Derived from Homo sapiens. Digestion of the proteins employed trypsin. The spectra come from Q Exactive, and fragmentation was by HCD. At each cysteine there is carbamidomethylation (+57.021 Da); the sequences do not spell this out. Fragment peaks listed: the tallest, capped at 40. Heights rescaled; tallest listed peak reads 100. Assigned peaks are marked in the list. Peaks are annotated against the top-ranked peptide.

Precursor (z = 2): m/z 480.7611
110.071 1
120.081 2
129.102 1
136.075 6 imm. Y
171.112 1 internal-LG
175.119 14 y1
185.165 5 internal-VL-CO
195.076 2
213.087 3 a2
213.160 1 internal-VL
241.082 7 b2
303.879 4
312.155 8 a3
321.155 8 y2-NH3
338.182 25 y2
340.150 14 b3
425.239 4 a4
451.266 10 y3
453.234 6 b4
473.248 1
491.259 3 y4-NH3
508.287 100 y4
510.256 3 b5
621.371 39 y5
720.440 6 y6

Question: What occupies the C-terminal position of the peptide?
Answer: Arginine, written R.

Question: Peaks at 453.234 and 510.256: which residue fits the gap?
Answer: Gap 57.022: glycine (G), residue mass 57.021.

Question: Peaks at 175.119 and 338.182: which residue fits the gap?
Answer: Taking the difference yields 163.063, in agreement with tyrosine (Y), residue mass 163.063.

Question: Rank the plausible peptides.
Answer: [Gln->pyro-Glu]-QEVLGLYR
Probability correct: 99%

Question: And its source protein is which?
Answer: LYR motif-containing protein 1 (LYRM1, O43325), residues 7 to 14.